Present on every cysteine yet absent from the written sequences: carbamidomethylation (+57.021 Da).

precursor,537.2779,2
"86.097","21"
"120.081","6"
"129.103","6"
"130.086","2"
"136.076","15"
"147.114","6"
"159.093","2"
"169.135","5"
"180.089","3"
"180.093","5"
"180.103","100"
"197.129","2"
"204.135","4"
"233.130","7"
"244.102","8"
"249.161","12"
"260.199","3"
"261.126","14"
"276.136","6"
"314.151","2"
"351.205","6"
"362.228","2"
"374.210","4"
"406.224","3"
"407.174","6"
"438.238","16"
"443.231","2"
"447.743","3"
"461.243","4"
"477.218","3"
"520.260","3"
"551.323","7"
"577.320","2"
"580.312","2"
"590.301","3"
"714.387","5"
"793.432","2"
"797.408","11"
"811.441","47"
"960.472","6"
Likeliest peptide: LYGYWIMK
Match confidence: confident
Other candidates: -
PTMs: none
Calculated monoisotopic mass: 1072.5416 Da
Mass error: -0.3 ppm
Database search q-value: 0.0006
Species: Prevotella intermedia
Measured neutral mass: 1072.541 Da
Residues whose order the peaks leave open: G3-Y4, W5-M7
Ions assigned: y1 (147.114) | y4 (577.320) | y6 (797.408) | y7 (960.472) | y1-H2O (129.103) | y1-NH3 (130.086) | y2-NH3 (261.126) | y3-NH3 (374.210) | a2 (249.161) | GYW internal (407.174) | immonium L/I (86.097) | immonium Y (136.076) | immonium W (159.093)

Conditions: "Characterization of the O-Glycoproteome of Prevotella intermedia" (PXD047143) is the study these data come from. Sample: Prevotella intermedia ATCC 25611 = DSM 20706. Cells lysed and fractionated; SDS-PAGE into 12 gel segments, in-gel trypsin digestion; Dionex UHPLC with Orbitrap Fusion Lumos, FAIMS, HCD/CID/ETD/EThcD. Experimental condition: strain: ATCC 25611. Digestion: trypsin. Run on Orbitrap Fusion Lumos.